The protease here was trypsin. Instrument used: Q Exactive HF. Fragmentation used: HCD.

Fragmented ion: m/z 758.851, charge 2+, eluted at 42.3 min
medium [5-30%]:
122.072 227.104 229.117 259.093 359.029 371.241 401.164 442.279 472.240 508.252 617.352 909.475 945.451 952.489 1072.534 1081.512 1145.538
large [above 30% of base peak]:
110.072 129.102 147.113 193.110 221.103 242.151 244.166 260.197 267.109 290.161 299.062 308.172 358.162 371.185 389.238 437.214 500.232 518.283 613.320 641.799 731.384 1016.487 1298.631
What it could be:
- GLHEAGWM[Oxidation]VEM[Oxidation]PK (confidence 90%)
Mods: oxidation on M8 and oxidation on M11
Elemental formula: C66H101N17O20S2
Monoisotopic mass: 1515.6850 Da
Backbone bonds with an ion: 5 of 12
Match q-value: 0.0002
Neutral mass: 1515.687 Da
Explained peaks:
110.07,imm H
129.10,y_1-H2O
147.11,y_1
244.17,y_2
290.16,b_3-H2O
308.17,b_3
437.21,b_4
508.25,b_5
945.45,y_8-CH4SO
1016.49,y_9-CH4SO
1145.54,y_10-CH4SO